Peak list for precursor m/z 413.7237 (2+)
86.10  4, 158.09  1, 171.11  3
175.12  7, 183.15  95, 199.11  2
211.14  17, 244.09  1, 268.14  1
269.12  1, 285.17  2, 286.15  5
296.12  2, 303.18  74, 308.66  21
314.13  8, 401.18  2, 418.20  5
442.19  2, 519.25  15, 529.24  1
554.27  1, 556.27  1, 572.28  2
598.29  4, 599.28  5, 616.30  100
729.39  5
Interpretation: PLPTDQR (near certain, 99%)
Molecular formula: C35H59N11O12
Bonds covered: 6 of 6
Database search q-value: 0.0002
Measured neutral mass: 825.433 Da
Peptide ends: one end was not made by the enzyme
Residues the ladder does not order: none
Peaks accounted for:
86.10  4 imm(L/I), 158.09  1 y1-NH3+, 171.11  3 int PT-CO
175.12  7 y1+, 183.15  95 a2+, 199.11  2 int PT
211.14  17 b2+, 244.09  1 int DQ, 268.14  1 unassigned
269.12  1 unassigned, 285.17  2 y2-H2O+, 286.15  5 y2-NH3+
296.12  2 int PTD-H2O, 303.18  74 y2+, 308.66  21 y5++
314.13  8 int PTD, 401.18  2 y3-NH3+, 418.20  5 y3+
442.19  2 int PTDQ, 519.25  15 y4+, 529.24  1 unassigned
554.27  1 unassigned, 556.27  1 unassigned, 572.28  2 unassigned
598.29  4 y5-H2O+, 599.28  5 y5-NH3+, 616.30  100 y5+
729.39  5 y6+

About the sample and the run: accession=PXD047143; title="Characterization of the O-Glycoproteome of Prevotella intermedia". The sample material stems from Prevotella intermedia ATCC 25611 = DSM 20706. Sample conditions: strain: ATCC 25611. Digestion enzyme: trypsin. The measurements were made on Orbitrap Fusion Lumos.